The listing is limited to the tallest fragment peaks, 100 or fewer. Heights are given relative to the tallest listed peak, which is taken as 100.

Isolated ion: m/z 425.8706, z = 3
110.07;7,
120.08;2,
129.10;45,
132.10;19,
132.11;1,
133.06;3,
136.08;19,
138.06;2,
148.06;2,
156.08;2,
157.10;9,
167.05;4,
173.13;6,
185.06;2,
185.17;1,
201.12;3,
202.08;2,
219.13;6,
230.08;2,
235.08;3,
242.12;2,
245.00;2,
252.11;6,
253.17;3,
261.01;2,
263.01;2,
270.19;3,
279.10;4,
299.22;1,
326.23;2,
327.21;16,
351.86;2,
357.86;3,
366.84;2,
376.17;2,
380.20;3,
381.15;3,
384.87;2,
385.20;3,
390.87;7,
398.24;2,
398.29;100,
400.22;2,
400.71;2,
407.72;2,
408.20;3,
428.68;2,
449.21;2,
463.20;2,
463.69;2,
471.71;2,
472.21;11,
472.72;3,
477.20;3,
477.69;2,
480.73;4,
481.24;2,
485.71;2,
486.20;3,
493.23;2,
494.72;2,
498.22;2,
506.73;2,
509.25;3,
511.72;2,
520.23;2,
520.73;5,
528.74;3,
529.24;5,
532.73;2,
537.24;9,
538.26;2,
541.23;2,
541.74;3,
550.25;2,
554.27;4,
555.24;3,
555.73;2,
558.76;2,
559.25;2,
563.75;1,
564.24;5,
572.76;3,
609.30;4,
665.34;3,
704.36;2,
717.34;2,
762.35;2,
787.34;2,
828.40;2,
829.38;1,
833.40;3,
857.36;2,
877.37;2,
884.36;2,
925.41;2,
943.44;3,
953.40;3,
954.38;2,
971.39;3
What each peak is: 129.10 [a2] | 136.08 [imm. Y] | 132.10 [y1] | 157.10 [b2] | 537.24 [b5] | 110.07 [imm. H] | 219.13 [y2] | 520.73 [b9-NH3 2+] | 529.24 [b9 2+] | 564.24 [b10-NH3 2+] | 201.12 [y2-H2O] | 380.20 [a4] | 381.15 [int(NHE)] | 572.76 [b10 2+] | 408.20 [b4] | 665.34 [b6] | 509.25 [a5] | 943.44 [b8] | 925.41 [b8-H2O] | 520.23 [b9-H2O 2+] | 494.72 [y8-NH3 2+] | 828.40 [b7] | 563.75 [b10-H2O 2+]
Suggested sequence: GVNHEKYDNSL
Probability correct: 99%
Molecular formula: C54H82N16O20
Precursor error: +0.7 ppm
Share of listed intensity explained: 35%
Protein's organism: Homo sapiens
Precursor neutral mass: 1274.590 Da

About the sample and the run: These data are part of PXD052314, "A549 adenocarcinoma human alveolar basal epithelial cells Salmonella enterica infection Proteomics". The study's record names Escherichia coli and Homo sapiens. Sample conditions: strain: A549; material: cells. A protease was not used on the sample before the peptides were measured. Run on Orbitrap Exploris 480, fragmented with HCD.